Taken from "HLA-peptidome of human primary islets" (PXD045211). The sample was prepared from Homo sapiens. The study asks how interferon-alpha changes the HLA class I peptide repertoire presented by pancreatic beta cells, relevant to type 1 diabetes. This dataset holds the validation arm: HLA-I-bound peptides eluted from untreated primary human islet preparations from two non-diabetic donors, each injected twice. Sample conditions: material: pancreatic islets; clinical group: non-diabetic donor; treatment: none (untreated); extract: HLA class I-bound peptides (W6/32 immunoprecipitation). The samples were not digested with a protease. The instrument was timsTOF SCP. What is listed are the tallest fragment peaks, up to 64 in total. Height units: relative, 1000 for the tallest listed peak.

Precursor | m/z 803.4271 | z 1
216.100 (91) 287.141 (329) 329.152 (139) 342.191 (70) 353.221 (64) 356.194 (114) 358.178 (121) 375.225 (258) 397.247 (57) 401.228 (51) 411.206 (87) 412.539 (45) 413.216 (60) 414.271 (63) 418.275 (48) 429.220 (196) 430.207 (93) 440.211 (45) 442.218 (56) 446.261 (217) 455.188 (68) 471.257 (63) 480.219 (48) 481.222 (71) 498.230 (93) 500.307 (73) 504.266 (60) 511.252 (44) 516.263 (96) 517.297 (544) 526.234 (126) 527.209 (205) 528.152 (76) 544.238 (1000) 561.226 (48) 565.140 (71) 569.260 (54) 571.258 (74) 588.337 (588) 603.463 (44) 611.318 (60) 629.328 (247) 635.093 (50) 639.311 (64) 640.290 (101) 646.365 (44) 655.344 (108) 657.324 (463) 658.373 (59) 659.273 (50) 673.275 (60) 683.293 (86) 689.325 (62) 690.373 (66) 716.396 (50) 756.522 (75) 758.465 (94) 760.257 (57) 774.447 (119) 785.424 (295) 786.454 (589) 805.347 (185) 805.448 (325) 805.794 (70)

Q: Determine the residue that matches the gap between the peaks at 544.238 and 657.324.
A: The peaks are 113.086 apart, matching leucine or isoleucine (L/I) with residue mass 113.084.

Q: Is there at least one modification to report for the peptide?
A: No reportable modification.

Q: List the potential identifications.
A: SQAAADLK
Chance of being right: 99%
Other candidates: none

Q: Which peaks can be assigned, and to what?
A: {"216.100": "b2", "287.141": "b3", "329.152": "internal-AAAD", "358.178": "b4", "375.225": "y3", "411.206": "b5-H2O", "429.220": "b5", "446.261": "y4", "517.297": "y5", "526.234": "b6-H2O", "527.209": "b6-NH3", "544.238": "b6", "588.337": "y6", "629.328": "a7", "639.311": "b7-H2O", "640.290": "b7-NH3", "657.324": "b7", "716.396": "y7", "785.424": "precursor-H2O"}